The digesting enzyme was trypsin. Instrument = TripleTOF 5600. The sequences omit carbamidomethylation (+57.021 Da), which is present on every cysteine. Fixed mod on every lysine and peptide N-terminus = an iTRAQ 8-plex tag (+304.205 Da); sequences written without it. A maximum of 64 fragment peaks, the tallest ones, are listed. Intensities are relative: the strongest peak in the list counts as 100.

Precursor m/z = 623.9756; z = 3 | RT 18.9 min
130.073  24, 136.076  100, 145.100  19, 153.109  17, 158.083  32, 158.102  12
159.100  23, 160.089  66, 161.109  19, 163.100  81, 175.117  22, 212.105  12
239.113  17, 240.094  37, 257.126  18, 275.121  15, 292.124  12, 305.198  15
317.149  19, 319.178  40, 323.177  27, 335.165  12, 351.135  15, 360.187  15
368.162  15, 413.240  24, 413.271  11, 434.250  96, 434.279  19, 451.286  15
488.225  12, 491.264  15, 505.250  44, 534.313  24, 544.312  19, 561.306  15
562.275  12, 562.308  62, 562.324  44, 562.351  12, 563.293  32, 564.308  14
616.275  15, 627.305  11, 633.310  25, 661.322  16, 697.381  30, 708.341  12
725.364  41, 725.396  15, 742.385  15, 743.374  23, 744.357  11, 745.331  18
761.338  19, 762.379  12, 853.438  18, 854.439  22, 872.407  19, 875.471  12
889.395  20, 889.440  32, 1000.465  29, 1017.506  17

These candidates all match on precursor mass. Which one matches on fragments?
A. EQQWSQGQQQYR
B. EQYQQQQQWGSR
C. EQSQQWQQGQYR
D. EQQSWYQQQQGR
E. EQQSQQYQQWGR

Candidate B: EQYQQQQQWGSR.

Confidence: 0.99
Peaks accounted for: immonium Y = 136.076, y3++ = 160.089, y1 = 175.117, y3 = 319.178, b1 = 434.250, y4-NH3 = 488.225, y4 = 505.250, a2 = 534.313, b2-H2O = 544.312, b2 = 562.308, y5-NH3 = 616.275, y5 = 633.310, a3 = 697.381, b3-NH3 = 708.341, b3 = 725.364, y6-NH3 = 744.357, b4 = 853.438, y7-NH3 = 872.407, y7 = 889.440, y8-NH3 = 1000.465